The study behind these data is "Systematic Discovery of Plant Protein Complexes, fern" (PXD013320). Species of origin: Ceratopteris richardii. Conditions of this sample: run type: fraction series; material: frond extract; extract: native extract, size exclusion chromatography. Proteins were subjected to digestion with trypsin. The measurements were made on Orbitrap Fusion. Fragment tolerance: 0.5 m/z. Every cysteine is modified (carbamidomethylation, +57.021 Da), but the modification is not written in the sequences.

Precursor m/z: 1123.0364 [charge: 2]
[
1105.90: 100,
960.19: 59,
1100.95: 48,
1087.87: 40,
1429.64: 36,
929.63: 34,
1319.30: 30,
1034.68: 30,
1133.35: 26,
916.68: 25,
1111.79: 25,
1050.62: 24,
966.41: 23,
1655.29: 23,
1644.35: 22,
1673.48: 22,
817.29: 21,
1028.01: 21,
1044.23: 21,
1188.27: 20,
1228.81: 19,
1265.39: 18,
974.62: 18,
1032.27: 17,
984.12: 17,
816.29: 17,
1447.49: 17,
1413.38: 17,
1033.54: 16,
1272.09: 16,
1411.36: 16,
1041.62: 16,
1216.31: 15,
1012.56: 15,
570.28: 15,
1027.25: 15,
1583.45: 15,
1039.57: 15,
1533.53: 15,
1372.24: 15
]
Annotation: {"y(8)": 816.29, "y(10) +DT": 1032.27, "y(11) +T": 1133.35, "y(20)^2": 1044.23, "y(21)^2 +S": 1087.87, "b(10)": 1041.62, "b(14)": 1429.64}
Peptide call: ASAVEDLLQNATDTNQGPDSAK 0.90
Elemental formula: C91H149N27O39
Matched intensity: 18%
Backbone bonds with an ion: 6 of 21
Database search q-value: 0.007
Species: Ceratopteris richardii